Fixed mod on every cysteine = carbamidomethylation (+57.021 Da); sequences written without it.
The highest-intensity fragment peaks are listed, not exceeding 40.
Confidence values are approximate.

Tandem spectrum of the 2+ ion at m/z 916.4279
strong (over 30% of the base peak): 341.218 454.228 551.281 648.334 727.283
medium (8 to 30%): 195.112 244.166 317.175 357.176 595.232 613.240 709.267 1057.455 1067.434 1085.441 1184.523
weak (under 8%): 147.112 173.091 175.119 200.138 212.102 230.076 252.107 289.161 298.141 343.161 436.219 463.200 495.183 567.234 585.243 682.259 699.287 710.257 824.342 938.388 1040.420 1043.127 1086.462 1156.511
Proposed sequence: ECVSHNPNFVPPPPSGP (high)
Modifications: only the fixed ones
Error: +2.9 ppm
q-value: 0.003
Protein match: Acid phosphatase (g.24730, A0A1B6F055)
Residues: 367-383
Order not shown by the fragments: E1-H5, N8-F9, P14-S15, G16-P17
Annotation:
173.09	y2
195.11	internal-PP
212.10	internal-NP
252.11	internal-HN
357.18	y4
436.22	y5-H2O
454.23	y5
551.28	y6
585.24	a5
595.23	b5-H2O
613.24	b5
648.33	y7
699.29	a6
709.27	b6-H2O
710.26	b6-NH3
727.28	b6
824.34	b7
1057.46	a9
1067.43	b9-H2O
1085.44	b9
1156.51	a10
1184.52	b10

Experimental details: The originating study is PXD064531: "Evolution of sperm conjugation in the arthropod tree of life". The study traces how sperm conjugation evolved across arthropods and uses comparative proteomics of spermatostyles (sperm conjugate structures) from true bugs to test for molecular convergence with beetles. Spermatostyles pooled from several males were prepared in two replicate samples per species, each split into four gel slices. The sample: organism: Cuerna striata; material: spermatostyles (pooled from several males); extract: SDS-PAGE gel slice, in-gel tryptic digest; fraction: gel slice 4. Proteins were subjected to digestion with trypsin. Instrument of acquisition: Orbitrap Fusion Lumos.